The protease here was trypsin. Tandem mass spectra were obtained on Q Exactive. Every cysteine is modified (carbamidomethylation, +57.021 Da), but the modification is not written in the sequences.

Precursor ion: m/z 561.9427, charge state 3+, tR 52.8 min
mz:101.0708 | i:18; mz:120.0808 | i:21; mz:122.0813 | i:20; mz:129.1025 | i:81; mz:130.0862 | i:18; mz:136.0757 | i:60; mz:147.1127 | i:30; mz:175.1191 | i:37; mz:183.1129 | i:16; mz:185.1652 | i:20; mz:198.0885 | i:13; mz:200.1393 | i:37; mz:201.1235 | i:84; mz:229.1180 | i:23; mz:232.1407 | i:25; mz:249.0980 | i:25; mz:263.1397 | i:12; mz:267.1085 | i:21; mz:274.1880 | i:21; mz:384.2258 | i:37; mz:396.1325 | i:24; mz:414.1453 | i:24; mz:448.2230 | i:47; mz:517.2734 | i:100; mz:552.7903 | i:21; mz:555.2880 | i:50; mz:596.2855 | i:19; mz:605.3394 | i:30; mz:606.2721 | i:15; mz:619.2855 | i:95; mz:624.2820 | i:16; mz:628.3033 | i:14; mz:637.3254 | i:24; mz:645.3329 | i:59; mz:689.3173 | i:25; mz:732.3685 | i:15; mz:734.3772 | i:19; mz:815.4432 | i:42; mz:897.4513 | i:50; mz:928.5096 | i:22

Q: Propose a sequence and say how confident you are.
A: EHM(+15.99)PIINTLGNPGM(+15.99)K, 99%

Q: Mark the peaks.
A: y1-H2O 129.1025; y1-NH3 130.0862; y1 147.1127; b2-H2O 249.0980; b2 267.1085; y4-CH4SO 384.2258; b3-H2O 396.1325; b3 414.1453; y4 448.2230; y6-CH4SO 555.2880; a5 596.2855; b5-H2O 606.2721; y6 619.2855; b5 624.2820; y7 732.3685

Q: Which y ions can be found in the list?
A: y1, y4, y6 and y7.

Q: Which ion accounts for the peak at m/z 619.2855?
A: The m/z 619.2855 peak is y6, meaning the last 6 residues (GNPGMK), charge 1+.